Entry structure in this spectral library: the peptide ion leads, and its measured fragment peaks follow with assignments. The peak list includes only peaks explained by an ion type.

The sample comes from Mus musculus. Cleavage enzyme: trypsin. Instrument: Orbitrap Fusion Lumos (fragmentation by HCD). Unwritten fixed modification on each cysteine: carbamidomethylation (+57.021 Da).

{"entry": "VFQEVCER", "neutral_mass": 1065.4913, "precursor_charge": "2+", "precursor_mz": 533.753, "mz": [120.0801,175.1181,219.1485,247.1438,401.6789,464.1910,563.2622,692.3064,803.3453,820.3621,967.4160], "I": [54,91,70,13,31,33,41,75,34,100,12], "ion": ["imm. F","y1","a2","b2","y6-H2O^2","y3","y4","y5","y6-NH3","y6","y7"]}
ID confidence: 0.99

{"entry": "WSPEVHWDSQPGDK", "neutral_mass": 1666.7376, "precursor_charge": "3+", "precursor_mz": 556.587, "mz": [129.1014,130.0853,147.1118,159.0909,270.1066,398.2065,416.2138,535.2394,584.7778,631.3044,697.8220,741.3409,746.3385,932.4091,1069.4763], "I": [56,20,35,61,19,22,78,38,23,31,100,42,36,53,23], "ion": ["y1-H2O","y1-NH3","y1","imm. W","internal PGD","y4-H2O","y4","y9^2","y10^2","y6","y12^2","y13^2","y7","y8","y9"]}
ID confidence: 0.99

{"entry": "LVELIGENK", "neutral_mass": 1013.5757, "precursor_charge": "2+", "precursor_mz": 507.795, "mz": [129.1015,130.0854,147.1119,185.1639,201.1230,213.1589,215.1379,229.1186,243.1353,261.1548,342.2018,390.1980,447.2193,560.3030,673.3884,784.4188,802.4307,901.5009], "I": [34,24,46,100,8,40,6,5,8,29,19,5,50,30,23,17,77,10], "ion": ["y1-H2O","y1-NH3","y1","a2","internal VE-CO","b2","internal EL-CO","internal VE","internal EL","y2","b3","y3","y4","y5","y6","y7-H2O","y7","y8"]}
ID confidence: 0.99

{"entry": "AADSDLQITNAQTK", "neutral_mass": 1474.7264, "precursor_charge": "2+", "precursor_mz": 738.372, "mz": [129.1016,143.0811,147.1123,258.1083,318.0931,357.1749,442.1606,460.1715,561.2944,573.2466,662.3479,729.3555,775.4297,886.4688,903.4849,1082.5002], "I": [61,30,46,25,23,39,21,27,18,52,95,59,100,43,57,37], "ion": ["y1-H2O","b2","y1","b3","internal DSD","internal DLQ","b5-H2O","b5","y5","b6","y6","precursor-H2O^2","y7","y8-NH3","y8","b11-H2O"]}
ID confidence: 0.99